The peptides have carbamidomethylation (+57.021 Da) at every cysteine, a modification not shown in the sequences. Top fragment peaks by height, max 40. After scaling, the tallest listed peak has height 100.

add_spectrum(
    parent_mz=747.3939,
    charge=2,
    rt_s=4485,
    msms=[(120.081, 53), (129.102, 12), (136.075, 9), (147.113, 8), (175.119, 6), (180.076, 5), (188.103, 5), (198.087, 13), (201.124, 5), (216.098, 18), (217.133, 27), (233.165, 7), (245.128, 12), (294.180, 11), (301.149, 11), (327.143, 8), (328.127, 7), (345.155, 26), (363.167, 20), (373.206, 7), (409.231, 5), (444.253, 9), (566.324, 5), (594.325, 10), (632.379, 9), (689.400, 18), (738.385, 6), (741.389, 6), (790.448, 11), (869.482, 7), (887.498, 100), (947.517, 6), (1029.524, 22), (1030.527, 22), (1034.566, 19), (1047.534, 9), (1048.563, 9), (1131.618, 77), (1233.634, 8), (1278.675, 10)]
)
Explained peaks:
F immonium 120.081
y1-H2O 129.102
y1 147.113
a2 188.103
b2-H2O 198.087
b2 216.098
int FP-CO 217.133
int FP 245.128
y2 294.180
b3-H2O 345.155
b3 363.167
y8^2 444.253
int PTGPQI 594.325
y5 632.379
y6 689.400
precursor-H2O^2 738.385
y7 790.448
y8-H2O 869.482
y8 887.498
y9 1034.566
y10 1131.618
y11 1278.675
Assignment: QSFPFPTGPQIFK (0.99)
Mods: none
Monoisotopic mass: 1492.7715 Da
Error: +1.2 ppm
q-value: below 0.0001
Source protein: enoyl-[acyl-carrier-protein] reductase (SMACR_01336, A0A8S8ZWC3)
Position in protein: 346-358
Neutral mass: 1492.773 Da
Residues the ladder does not order: Q1-S2, P9-I11

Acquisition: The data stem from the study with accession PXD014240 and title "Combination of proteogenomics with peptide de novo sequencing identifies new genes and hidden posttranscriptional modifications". Sample source (organism): Sordaria macrospora. Sample details: strain: R19027 (wild type); genotype: wild type; genome: PRJNA391581; material: mycelium; time: 7 days; medium: BMM liquid medium; method: trypsin digestion, pH 8. Cleaved with trypsin.